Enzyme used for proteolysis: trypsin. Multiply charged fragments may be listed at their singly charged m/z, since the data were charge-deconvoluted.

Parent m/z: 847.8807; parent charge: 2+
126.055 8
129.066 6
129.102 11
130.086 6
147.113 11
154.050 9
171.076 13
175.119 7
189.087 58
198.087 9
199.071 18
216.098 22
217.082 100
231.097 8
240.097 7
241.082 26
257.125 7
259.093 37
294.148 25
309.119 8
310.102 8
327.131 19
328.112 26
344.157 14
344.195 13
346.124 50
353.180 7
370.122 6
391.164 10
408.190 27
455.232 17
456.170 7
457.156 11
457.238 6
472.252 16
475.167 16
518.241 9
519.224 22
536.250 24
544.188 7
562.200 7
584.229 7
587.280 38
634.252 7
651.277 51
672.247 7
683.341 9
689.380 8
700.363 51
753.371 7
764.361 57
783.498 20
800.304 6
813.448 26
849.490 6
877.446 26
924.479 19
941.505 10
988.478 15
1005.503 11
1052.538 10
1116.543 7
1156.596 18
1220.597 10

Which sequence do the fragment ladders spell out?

The precursor m/z of 847.8807 at charge 2+ translates to a neutral mass of 1693.747 Da.

y ions: C-terminus first, starting mass water plus a proton (19.018):
y1 147.113: +128.095 = K
y2 294.148: +147.035 = M(+15.99)
y3 408.190: +114.042 = N
y4 536.250: +128.060 = Q
y5 651.277: +115.027 = D
y6 764.361: +113.084 = L/I
y7 877.446: +113.085 = L/I
y8 1005.503: +128.057 = Q
y10 1220.597: +215.094 = possibly N + T, or Q + S
Interval from the last y ion to the full peptide (MH+): 474.16 = an unresolved gap

Reading the b ions from the N-terminus, with a proton (1.007) as the start:
b2 217.082: +216.075 = possibly D + T, or E + S
b3 346.124: +129.042 = E
b4 475.167: +129.043 = E
b5 562.200: +87.033 = S

Across the two ladders, b 562.200 to the complement of y 1005.503: 128.06 = Q

These singly charged ions give only part of the sequence: [216.075]EESQQLLDQNM(ox)K. L is written for L/I.

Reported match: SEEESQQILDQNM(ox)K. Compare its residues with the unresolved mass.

- SE: calculated 216.075, observed 216.075
Calculated mass 1693.746 Da; observed 1693.747 Da.

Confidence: confident, 99%
Annotation: 217.082 -> b2, 189.087 -> a2, 764.361 -> y6, 700.363 -> y6-CH4SO, 651.277 -> y5, 346.124 -> b3, 587.280 -> y5-CH4SO, 259.093 -> int EE, 408.190 -> y3, 813.448 -> y7-CH4SO, 328.112 -> b3-H2O, 241.082 -> int EE-H2O, 877.446 -> y7, 294.148 -> y2, 536.250 -> y4, 519.224 -> y4-NH3, 216.098 -> int SQ, 1156.596 -> y10-CH4SO, 199.071 -> b2-H2O, 475.167 -> b4, 472.252 -> y4-CH4SO, 988.478 -> y8-NH3, 344.157 -> int SQQ, 344.195 -> y3-CH4SO, 129.102 -> y1-H2O, 147.113 -> y1, 1005.503 -> y8, 457.156 -> b4-H2O, 941.505 -> y8-CH4SO, 391.164 -> y3-NH3, 1220.597 -> y10, 518.241 -> y4-H2O, 198.087 -> int SQ-H2O, 231.097 -> int EE-CO, 634.252 -> y5-NH3, 257.125 -> int QQ, 672.247 -> b6-H2O, 544.188 -> b5-H2O, 562.200 -> b5, 1116.543 -> y9-NH3, 130.086 -> y1-NH3, 457.238 -> int SQQI, 800.304 -> b7-H2O